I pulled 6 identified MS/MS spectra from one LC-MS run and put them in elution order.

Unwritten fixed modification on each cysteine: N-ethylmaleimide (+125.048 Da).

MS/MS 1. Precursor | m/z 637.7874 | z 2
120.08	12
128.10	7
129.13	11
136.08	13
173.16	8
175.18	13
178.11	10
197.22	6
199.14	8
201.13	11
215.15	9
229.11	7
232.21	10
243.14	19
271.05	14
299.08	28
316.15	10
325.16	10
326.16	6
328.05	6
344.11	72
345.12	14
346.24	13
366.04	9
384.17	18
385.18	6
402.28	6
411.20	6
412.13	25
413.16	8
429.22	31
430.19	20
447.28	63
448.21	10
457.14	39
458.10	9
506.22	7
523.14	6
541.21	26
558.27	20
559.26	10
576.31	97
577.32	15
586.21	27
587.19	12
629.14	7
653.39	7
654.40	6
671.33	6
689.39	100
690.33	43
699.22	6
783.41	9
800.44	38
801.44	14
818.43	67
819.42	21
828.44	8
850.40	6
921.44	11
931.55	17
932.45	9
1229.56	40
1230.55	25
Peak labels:
- y6, 689.39
- y5, 576.31
- b2, 344.11
- y7, 818.43
- y4, 447.28
- y6 iso1, 690.33
- b3, 457.14
- a3, 429.22
- b4, 586.21
- y7 iso1, 819.42
- a4 or y5-H2O, 558.27
- y8, 931.55
- y5 iso1, 577.32
- y1, 175.18
- y3, 346.24
- b4 iso1, 587.19
- a1, 201.13
- a2, 316.15
- y2, 232.21
- y4 iso1, 448.21
- b3 iso1, 458.10
- y2-NH3, 215.15
- y8 iso1, 932.45
- b6, 828.44
- b5, 699.22
First choice: CDLELETNGR - 99%

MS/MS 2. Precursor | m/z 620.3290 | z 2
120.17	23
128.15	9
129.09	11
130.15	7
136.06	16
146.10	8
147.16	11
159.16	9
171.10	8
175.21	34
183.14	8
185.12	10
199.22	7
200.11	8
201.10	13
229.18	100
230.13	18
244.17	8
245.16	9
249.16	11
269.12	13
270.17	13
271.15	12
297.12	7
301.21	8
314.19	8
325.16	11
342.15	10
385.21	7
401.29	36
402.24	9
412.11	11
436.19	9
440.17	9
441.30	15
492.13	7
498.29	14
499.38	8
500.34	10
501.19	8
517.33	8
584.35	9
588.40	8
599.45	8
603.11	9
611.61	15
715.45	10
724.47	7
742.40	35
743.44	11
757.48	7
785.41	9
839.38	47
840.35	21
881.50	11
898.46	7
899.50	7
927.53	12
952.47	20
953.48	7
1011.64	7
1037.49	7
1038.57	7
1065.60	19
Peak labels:
- b6, 839.38
- y3, 401.29
- y6, 742.40
- y1, 175.21
- b6 iso1, 840.35
- b7, 952.47
- b8, 1065.60
- parent-H2O 2+, 611.61
- b3, 498.29
- y2-H2O, 270.17
- a1, 201.10
- y7-NH3, 881.50
- y6 iso1, 743.44
- b2, 342.15
- y3 iso1, 402.24
- a2, 314.19
- b7 iso1, 953.48
- y8, 1011.64
- a8, 1037.49
- y7, 898.46
First choice: CLRPEDILR - 99%

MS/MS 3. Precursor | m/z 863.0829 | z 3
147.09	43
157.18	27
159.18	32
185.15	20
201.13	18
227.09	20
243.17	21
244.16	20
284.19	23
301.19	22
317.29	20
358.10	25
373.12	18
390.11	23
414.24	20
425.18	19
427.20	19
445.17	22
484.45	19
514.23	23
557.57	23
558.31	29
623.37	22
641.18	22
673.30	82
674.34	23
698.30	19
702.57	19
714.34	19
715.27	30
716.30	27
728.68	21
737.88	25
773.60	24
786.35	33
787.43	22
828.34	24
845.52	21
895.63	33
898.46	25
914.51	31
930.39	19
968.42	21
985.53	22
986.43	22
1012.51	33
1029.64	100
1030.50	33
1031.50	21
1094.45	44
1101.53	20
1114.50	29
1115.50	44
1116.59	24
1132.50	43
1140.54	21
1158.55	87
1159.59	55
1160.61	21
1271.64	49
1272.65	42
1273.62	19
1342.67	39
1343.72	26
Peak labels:
- y8, 1029.64
- y9, 1158.55
- y5, 673.30
- y9 iso1, 1159.59
- y10, 1271.64
- b10-NH3, 1115.50
- y1, 147.09
- b10, 1132.50
- y10 iso1, 1272.65
- y11, 1342.67
- y6, 786.35
- y8 iso1, 1030.50
- y8-NH3, 1012.51
- Imm-W, 159.18
- y7, 914.51
- b13 2+ or b6-NH3, 715.27
- b10-H2O, 1114.50
- y11 iso1, 1343.72
- b7-NH3 or b15-H2O 2+, 828.34
- b10-NH3 iso1, 1116.59
- y5 iso1, 674.34
- b2-NH3, 284.19
- b11 2+, 623.37
- y4, 445.17
- b9-NH3, 986.43
- b2, 301.19
- y6 iso1, 787.43
- b9-H2O, 985.53
- y2-NH3, 243.17
- b7, 845.52
- y9-H2O, 1140.54
- y12 2+, 728.68
- y3, 317.29
- y4-H2O, 427.20
- b6-H2O, 714.34
First choice: WNTDNTLGTEIAIEDQICQGLK - 99%

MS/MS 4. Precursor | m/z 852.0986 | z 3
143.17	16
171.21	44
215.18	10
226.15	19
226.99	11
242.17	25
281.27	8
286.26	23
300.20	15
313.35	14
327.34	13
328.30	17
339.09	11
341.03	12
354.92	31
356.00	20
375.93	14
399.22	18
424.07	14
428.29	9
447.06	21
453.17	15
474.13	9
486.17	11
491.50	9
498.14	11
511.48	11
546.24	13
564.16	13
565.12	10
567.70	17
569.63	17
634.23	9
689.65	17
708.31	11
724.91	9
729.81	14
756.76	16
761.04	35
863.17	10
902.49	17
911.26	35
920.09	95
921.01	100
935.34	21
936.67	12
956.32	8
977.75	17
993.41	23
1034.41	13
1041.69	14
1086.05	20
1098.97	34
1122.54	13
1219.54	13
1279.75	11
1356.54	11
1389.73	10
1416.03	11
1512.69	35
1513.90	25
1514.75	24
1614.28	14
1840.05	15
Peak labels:
- y14 2+, 920.09
- b2, 171.21
- y11, 1512.69
- y14-H2O 2+, 911.26
- y17-H2O 2+ or y17-NH3 2+, 1098.97
- b3, 242.17
- y15 2+, 993.41
- y2-H2O, 286.26
- y3 2+, 226.15
- a2, 143.17
- y11 2+, 756.76
- a4, 313.35
- y4, 564.16
- y10 2+, 708.31
- a5, 428.29
First choice: AVAVDLFPQTPHCEMLILFER - 99%

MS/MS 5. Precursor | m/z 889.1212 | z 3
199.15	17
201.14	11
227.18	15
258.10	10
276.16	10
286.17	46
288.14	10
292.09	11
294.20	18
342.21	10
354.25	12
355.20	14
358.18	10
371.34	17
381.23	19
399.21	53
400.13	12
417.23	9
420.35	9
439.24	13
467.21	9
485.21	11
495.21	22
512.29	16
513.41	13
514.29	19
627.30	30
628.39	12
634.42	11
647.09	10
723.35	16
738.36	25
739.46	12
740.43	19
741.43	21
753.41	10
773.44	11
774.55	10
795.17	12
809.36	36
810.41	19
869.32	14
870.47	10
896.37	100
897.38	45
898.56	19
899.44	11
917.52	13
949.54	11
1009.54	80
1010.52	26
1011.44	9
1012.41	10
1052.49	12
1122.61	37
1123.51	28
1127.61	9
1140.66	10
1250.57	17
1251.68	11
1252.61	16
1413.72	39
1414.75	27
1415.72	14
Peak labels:
- y7, 896.37
- y8, 1009.54
- b4, 399.21
- b3, 286.17
- y7 iso1, 897.38
- y11, 1413.72
- y9, 1122.61
- y6, 809.36
- b6, 627.30
- y9 iso1, 1123.51
- y11 iso1, 1414.75
- y8 iso1, 1010.52
- y5, 738.36
- b7, 740.43
- y3, 381.23
- y6 iso1, 810.41
- y2, 294.20
- y10, 1250.57
- b13, 1252.61
- b5, 512.29
- b4 iso1, 400.13
- b6 iso1, 628.39
- y5 iso1, 739.46
- y10 iso1, 1251.68
- y2-H2O, 276.16
- a3, 258.10
First choice: GDLLIDIGSGPTIYQLLSACESFK - 99%

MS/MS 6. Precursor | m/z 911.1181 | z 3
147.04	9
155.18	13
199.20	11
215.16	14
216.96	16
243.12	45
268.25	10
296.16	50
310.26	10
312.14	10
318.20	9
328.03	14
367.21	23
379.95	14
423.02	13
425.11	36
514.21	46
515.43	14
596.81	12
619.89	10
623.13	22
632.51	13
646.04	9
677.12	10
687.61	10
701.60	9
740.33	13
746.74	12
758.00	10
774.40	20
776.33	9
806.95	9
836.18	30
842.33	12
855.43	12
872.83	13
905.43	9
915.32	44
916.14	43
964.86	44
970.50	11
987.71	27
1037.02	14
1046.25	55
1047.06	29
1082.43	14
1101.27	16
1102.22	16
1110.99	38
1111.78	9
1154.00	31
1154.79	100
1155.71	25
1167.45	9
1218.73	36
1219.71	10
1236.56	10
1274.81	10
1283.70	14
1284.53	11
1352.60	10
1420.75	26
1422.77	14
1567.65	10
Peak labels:
- y17 2+, 1046.25
- b3, 296.16
- y4, 514.21
- y15 2+, 915.32
- y16 2+, 964.86
- y18 2+, 1110.99
- b4, 425.11
- y20 2+, 1218.73
- y19 2+, 1154.00
- y13 2+, 836.18
- y11, 1420.75
- y3, 367.21
- y10, 1283.70
- y17-H2O 2+, 1037.02
- a2, 155.18
- y6 or b19 3+, 740.33
- y7, 855.43
- y10 iso1, 1284.53
- y2, 310.26
- a3, 268.25
- parent-H2O 3+, 905.43
- y1, 147.04
- a7, 776.33
First choice: [-17.0265]-QALESEYVSAHLHEWIDLIFGYK - 99%

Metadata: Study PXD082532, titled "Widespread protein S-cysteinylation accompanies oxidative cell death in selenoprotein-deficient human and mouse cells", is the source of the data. The study's record names Homo sapiens and Mus musculus. The sample: extract: in-gel tryptic digest. For digestion, trypsin was used. Recorded with HCD fragmentation (instrument: Orbitrap Fusion Lumos). Expect fragment mass errors of up to 0.5 m/z.